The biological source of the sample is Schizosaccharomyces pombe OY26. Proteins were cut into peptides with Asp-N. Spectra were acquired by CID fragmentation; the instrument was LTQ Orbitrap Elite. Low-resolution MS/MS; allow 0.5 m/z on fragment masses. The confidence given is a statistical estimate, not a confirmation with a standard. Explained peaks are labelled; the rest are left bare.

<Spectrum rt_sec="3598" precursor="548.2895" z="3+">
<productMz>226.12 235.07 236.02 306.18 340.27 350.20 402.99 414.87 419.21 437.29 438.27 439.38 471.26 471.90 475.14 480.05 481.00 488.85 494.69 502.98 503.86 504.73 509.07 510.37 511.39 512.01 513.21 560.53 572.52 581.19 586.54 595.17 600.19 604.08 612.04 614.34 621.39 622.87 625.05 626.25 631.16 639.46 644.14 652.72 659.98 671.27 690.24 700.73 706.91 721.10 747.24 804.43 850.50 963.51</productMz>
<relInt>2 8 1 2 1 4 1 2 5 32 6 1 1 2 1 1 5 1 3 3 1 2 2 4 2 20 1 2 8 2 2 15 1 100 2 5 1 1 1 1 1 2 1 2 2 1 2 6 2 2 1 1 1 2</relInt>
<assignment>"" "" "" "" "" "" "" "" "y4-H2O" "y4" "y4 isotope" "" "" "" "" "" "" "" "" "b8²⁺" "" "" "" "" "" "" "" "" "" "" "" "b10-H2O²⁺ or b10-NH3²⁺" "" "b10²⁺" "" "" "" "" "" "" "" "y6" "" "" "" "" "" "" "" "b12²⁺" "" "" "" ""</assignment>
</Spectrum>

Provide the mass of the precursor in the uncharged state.
That works out to 1641.847 Da: (m/z − 1.00728) × 3.

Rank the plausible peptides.
DKIRYQSLSDPHAL (prob. 0.99)

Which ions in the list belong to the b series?
b8, b10 and b12.

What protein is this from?
Heat shock protein 90 homolog (swo1, P41887), residues 44 to 57.

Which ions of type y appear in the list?
y4 and y6.